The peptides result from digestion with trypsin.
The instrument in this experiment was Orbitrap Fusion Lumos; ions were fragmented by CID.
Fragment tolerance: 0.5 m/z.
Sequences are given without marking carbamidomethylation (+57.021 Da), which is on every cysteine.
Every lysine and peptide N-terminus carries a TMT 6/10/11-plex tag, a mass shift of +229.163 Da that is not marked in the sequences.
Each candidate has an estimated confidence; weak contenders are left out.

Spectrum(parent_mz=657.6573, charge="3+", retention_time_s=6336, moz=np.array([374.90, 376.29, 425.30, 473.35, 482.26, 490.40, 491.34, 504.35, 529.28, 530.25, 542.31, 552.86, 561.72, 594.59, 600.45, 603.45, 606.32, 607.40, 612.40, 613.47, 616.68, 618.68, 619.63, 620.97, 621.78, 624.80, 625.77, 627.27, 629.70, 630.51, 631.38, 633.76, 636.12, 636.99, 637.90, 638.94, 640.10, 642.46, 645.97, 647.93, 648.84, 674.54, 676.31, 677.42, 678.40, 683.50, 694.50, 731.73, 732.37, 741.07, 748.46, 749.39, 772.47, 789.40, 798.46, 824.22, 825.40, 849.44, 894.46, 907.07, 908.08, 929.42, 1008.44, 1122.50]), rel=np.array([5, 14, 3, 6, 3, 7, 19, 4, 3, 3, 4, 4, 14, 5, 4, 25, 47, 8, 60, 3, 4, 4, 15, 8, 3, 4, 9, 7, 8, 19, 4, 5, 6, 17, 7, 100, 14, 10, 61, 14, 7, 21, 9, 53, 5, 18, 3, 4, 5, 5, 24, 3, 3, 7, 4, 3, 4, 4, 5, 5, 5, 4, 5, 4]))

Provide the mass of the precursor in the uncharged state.
A neutral mass of 1969.950 Da follows from (m/z − 1.00728) × 3.

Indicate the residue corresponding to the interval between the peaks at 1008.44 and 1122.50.
Between the peaks lies a gap of 114.06, matching asparagine (N), for which the residue mass is 114.04.

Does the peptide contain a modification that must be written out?
Yes, the following: oxidation on M4 and dioxidation on W5.

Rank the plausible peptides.
LGEM[+15.9949]W[+31.9898]NNTAADDK, 90%

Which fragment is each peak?
b9-18^2+: 638.94
b8^2+: 612.40
y4: 677.42
y3: 606.32
b8-18^2+: 603.45
y5: 748.46
b10-18^2+: 674.54
y2: 491.34
b10^2+: 683.50
b7^2+: 561.72
b9^2+: 647.93
y1: 376.29
b4: 676.31
y3 M+1: 607.40
b5: 894.46
b6: 1008.44
y4 M+1: 678.40
b7: 1122.50
y6: 849.44
b12^2+: 798.46
b3: 529.28
y7^2+: 482.26
y5 M+1: 749.39
y6^2+: 425.30

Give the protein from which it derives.
High mobility group protein B1 (HMGB1, P09429), residues 129 to 141; number of other genes with the same peptide: 1.

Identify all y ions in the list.
y1, y2, y3, y4, y5, y6 and y7.